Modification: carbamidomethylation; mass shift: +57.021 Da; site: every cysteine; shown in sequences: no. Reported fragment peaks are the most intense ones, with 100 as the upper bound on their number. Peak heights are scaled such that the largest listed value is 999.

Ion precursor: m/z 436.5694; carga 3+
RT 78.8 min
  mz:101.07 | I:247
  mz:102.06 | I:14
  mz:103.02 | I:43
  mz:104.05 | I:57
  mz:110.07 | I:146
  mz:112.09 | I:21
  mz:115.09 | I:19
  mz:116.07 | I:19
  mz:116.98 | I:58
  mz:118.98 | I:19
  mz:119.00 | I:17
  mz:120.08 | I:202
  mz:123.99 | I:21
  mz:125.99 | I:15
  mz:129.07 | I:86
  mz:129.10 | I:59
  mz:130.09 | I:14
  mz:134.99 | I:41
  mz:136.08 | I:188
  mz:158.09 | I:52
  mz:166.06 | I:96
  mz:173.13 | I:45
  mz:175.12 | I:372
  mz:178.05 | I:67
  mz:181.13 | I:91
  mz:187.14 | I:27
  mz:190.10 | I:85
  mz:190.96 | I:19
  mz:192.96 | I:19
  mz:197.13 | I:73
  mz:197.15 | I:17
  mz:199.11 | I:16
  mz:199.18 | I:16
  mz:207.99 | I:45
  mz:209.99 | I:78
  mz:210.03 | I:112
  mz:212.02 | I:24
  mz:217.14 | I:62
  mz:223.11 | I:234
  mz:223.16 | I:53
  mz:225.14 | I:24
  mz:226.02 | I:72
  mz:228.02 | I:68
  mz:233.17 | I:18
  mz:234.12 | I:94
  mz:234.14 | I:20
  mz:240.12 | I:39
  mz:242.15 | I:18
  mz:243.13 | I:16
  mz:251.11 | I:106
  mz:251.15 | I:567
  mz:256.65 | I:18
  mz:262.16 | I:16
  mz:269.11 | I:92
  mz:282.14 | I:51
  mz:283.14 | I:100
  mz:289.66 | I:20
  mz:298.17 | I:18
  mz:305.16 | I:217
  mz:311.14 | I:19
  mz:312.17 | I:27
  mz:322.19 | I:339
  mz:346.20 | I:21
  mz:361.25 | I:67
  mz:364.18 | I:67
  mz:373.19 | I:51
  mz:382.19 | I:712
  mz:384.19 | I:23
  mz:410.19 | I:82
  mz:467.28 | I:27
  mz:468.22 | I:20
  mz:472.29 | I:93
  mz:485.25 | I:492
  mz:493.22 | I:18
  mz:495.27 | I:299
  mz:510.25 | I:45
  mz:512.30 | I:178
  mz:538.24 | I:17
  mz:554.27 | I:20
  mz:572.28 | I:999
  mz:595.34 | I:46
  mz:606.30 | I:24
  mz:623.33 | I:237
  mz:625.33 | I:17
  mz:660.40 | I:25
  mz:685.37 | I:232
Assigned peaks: y4 at 572.28; b3 at 382.19; b2 at 251.15; y3 at 485.25; y1 at 175.12; y2 at 322.19; b4 at 495.27; Q immonium at 101.07; b5 at 623.33; y5 at 685.37; y2-NH3 at 305.16; F immonium at 120.08; Y immonium at 136.08; H immonium at 110.07; internal-YF-CO at 283.14; internal-HM at 269.11; b3-H2O at 364.18; M immonium at 104.05; a2 at 223.16; y1-NH3 at 158.09; internal-MLQ at 373.19; a5 at 595.34; internal-HMLQ at 510.25; b5(2+) at 312.17; a4 at 467.28; b5-NH3 at 606.30; R-NH3 immonium at 112.09; y3-NH3 at 468.22; internal-YF at 311.14; internal-LQ at 242.15; y3(2+) at 243.13
Suggested sequence: LHMLQISYFR (high, 99%)
PTMs: none
Calculated monoisotopic mass: 1306.6856 Da
Precursor mass error: +0.6 ppm
Explained intensity: 69%
Bond coverage: 8 of 9
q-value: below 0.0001
Source protein: Endothelial protein C receptor (PROCR, Q9UNN8)

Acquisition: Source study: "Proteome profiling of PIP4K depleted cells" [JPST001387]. Source organism: Homo sapiens. Experimental condition: strain: U2OS; material: cells. The digestion used trypsin. MS used: Q Exactive.